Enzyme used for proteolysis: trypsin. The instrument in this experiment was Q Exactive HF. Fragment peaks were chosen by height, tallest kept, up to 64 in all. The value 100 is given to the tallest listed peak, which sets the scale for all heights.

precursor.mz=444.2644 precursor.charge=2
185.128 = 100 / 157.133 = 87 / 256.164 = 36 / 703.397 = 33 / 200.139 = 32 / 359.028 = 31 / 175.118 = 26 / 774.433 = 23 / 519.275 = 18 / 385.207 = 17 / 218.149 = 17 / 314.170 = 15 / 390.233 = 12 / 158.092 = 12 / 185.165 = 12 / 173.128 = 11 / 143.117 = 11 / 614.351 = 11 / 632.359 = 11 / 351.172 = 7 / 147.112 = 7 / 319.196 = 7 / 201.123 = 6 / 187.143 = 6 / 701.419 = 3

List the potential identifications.
1) LAAEIGVSK | highly likely, 90%

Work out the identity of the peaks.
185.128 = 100 b2 / 157.133 = 87 a2 / 256.164 = 36 b3 / 703.397 = 33 y7 / 200.139 = 32 unassigned / 359.028 = 31 unassigned / 175.118 = 26 unassigned / 774.433 = 23 y8 / 519.275 = 18 unassigned / 385.207 = 17 b4 / 218.149 = 17 unassigned / 314.170 = 15 internal-AEI / 390.233 = 12 y4 / 158.092 = 12 unassigned / 185.165 = 12 unassigned / 173.128 = 11 unassigned / 143.117 = 11 unassigned / 614.351 = 11 y6-H2O / 632.359 = 11 y6 / 351.172 = 7 unassigned / 147.112 = 7 y1 / 319.196 = 7 unassigned / 201.123 = 6 unassigned / 187.143 = 6 unassigned / 701.419 = 3 unassigned

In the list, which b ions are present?
b2, b3 and b4.

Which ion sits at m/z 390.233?
The identity of the m/z 390.233 peak is y4: the last 4 residues (GVSK), charge 1+.